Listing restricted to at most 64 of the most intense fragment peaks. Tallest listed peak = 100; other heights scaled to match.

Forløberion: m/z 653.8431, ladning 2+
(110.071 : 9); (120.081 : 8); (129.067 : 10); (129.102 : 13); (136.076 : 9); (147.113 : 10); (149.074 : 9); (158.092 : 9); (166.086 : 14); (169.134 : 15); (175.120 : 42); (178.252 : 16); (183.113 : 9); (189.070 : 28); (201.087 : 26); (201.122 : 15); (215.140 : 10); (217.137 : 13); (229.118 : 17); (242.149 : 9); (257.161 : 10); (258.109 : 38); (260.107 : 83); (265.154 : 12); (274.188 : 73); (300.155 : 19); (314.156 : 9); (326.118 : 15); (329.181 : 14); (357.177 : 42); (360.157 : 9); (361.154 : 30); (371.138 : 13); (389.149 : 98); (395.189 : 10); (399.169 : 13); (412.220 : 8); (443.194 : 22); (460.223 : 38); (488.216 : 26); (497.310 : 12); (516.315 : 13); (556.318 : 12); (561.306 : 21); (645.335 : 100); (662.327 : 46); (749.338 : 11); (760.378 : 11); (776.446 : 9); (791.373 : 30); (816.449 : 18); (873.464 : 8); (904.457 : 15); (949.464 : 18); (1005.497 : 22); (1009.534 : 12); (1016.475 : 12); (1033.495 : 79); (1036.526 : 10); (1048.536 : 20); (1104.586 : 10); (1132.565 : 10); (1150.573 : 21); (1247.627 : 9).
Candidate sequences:
* RNYLDELEVR | 99%
Modified residues: none | Chemical formula: C56H91N17O19 | Monoisotopic mass: 1305.6677 Da | Error: +3.0 ppm | Matched intensity: 37% | Precursor neutral mass: 1305.672 Da
Assignments:
ion	m/z
y1	175.120
y2	274.188
y4	516.315
y6	760.378
y7	873.464
y8	1036.526
y9	1150.573
b5	662.327
b6	791.373
b7	904.457
b8	1033.495
b9	1132.565
y1-NH3	158.092
y2-NH3	257.161
b8-NH3	1016.475
a8	1005.497
p-NH3++	645.335
imm(Y)	136.076

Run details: Organism of origin: Moorella thermoacetica ATCC 39073. Sample details: strain: ATCC 39073. Digestion enzyme: trypsin. The instrument in this experiment was Orbitrap Fusion Lumos; ions were fragmented by HCD.